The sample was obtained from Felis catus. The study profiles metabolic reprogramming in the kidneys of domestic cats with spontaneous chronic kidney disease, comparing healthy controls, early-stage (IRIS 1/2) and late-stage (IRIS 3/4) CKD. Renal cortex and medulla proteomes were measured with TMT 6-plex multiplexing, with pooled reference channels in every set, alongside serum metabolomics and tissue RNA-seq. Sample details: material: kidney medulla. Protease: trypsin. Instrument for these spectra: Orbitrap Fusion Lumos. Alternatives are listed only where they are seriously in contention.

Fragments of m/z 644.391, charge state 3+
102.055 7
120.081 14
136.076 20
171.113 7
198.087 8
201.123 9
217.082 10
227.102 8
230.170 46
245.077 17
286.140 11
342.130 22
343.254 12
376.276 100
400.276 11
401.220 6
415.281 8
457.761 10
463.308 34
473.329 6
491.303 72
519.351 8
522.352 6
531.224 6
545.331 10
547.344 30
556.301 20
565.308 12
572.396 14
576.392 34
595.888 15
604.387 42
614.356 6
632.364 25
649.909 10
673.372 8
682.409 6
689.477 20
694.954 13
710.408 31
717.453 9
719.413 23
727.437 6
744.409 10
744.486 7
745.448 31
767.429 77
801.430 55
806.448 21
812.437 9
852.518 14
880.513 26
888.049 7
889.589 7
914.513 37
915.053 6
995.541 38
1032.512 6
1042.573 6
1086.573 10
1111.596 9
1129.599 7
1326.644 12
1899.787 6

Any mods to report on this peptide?
Yes, the peptide carries a TMT 6/10/11-plex tag on the N-terminus and a TMT 6/10/11-plex tag on K14.

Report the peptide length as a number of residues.
14 amino acid residues.

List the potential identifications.
* (tmt)-LSENAGIQSLLLSK(tmt) - 99%

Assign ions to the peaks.
102.055 → E immonium
230.170 → whole tag
343.254 → b1
376.276 → y1
463.308 → y2
576.392 → y3
673.372 → b4
689.477 → y4
744.409 → b5
801.430 → b6
889.589 → y6
914.513 → b7
1042.573 → b8
1111.596 → b9-18
1129.599 → b9

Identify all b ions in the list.
b1, b4, b5, b6, b7, b8 and b9.

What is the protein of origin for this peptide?
Retinoic acid induced 14 (RAI14, A0ABI7Y6W0), residues 233 to 246.